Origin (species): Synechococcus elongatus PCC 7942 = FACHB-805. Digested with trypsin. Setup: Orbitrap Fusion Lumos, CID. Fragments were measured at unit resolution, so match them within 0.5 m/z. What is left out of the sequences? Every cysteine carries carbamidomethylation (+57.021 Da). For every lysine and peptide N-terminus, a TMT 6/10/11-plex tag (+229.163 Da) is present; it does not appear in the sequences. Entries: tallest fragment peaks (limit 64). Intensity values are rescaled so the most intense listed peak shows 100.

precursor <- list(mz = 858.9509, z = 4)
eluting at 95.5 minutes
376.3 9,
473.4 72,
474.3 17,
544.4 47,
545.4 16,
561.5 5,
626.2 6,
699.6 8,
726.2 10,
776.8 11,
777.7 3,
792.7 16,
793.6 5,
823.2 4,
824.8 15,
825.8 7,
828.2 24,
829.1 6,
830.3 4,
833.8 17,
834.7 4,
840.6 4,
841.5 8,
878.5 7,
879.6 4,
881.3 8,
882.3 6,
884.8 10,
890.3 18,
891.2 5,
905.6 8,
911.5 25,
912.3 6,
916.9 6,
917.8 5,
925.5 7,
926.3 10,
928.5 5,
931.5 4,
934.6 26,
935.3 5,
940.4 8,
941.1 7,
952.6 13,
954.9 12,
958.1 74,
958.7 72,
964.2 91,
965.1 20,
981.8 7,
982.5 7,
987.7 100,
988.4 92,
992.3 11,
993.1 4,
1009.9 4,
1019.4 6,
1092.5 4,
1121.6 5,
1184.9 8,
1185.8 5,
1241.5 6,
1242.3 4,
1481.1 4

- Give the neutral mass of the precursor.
  It comes to 3431.774 Da, via (m/z − 1.00728) × 4.

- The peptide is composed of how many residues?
  28 residues long.

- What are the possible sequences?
  M[+15.9949]ISSDVSGVEFWALNTDAQALLHSAAPK
How sure: 99%

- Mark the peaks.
  376.3 is y1, 473.4 is y2, 474.3 is y2 13C, 544.4 is y3, 545.4 is y3 13C, 699.6 is b11^2, 726.2 is y12^2, 792.7 is b12^2, 833.8 is y14^2, 878.5 is b6, 879.6 is b6 13C, 884.8 is b14^2, 890.3 is y15^2, 925.5 is y16^2, 934.6 is y7-H2O, 952.6 is y7, 992.3 is b16^2, 1121.6 is b9, 1184.9 is b20^2

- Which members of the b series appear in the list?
  b6, b9, b11, b12, b14, b16 and b20.

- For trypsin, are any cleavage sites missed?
  None were missed.

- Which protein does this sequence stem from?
  Cell division protein FtsZ (ftsZ, O85785), residues 56 to 83.

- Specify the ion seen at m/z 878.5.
  m/z 878.5 is identified as b6, representing the first 6 residues (MISSDV), charge 1+.